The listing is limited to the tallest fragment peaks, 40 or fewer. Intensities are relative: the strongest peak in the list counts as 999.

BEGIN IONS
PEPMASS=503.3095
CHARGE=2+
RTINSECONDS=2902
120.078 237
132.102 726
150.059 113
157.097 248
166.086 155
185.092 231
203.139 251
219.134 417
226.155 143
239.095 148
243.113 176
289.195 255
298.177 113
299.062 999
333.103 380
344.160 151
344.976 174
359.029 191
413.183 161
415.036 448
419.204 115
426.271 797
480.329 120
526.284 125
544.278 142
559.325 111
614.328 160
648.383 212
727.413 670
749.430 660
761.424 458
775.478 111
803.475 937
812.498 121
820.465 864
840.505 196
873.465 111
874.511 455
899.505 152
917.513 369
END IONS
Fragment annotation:
- 132.102: y1
- 203.139: y2
- 289.195: b5^2
- 480.329: b4
- 526.284: y5
- 775.478: a7
- 803.475: b7
- 874.511: b8
Proposed peptide: LPRIPPEAL, 99%
Modifications: none; Elemental formula: C47H80N12O12; Calculated mass: 1004.6019 Da; Error: +2.6 ppm; Explained intensity: 24%; Bond coverage: 4 of 8; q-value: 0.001; From protein: Calpain-15 (CAPN15, O75808); Position in protein: 174-182; Neutral mass: 1004.604 Da; Order not fixed by the main ion series: L1-I4, P6-E7

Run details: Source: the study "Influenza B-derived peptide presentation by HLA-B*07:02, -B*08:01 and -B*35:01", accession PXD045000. Origin (species): Homo sapiens. Sample conditions: strain: C1R.B*07:02; material: B-lymphoblastoid cells; genotype: transfected with HLA-B*07:02; treatment: uninfected; extract: HLA class I peptides immunopurified with W6/32 antibody; fraction: pool 5. Which protease was used? None; the peptides were measured undigested. The spectra were recorded on Q Exactive.